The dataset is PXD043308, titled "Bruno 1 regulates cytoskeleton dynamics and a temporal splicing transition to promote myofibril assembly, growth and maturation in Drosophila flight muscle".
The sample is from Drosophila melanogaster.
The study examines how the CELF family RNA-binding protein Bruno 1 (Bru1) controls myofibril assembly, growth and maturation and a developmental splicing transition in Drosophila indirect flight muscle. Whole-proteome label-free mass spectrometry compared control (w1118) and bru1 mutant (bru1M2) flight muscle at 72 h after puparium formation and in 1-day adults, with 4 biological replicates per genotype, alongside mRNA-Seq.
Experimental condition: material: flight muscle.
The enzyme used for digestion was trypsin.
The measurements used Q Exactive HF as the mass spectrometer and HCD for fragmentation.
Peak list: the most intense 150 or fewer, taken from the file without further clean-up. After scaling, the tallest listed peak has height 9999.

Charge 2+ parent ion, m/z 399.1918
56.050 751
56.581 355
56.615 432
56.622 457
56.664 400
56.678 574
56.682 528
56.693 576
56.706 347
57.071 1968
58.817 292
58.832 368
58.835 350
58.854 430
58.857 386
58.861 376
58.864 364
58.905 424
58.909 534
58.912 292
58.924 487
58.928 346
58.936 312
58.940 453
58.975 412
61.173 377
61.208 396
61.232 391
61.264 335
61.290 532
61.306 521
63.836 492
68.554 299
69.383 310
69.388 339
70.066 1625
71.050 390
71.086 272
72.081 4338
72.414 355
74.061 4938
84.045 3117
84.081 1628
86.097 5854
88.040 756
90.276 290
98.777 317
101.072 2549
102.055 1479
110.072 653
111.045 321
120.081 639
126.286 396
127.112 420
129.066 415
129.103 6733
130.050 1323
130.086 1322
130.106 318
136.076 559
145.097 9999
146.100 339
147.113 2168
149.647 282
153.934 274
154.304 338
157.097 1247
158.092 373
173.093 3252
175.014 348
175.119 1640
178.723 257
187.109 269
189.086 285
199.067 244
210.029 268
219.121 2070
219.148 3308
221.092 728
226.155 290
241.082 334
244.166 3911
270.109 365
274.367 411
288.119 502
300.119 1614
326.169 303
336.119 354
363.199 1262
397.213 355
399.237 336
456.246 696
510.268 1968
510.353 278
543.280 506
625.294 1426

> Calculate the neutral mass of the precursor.
796.369 Da, the result of (m/z minus 1.00728) times 2.

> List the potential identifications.
TADFTSR - very likely

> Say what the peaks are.
a1	74.061
Imm-D	88.040
Imm-F	120.081
a2	145.097
a2 isotope	146.100
y1-NH3	158.092
b2	173.093
y1	175.119
b3-H2O	270.109
b3	288.119
y3	363.199
y4	510.268
y5	625.294

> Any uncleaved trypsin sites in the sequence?
No missed sites.

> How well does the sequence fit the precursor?
theoretical_mz=399.1930; error=-3.1 ppm.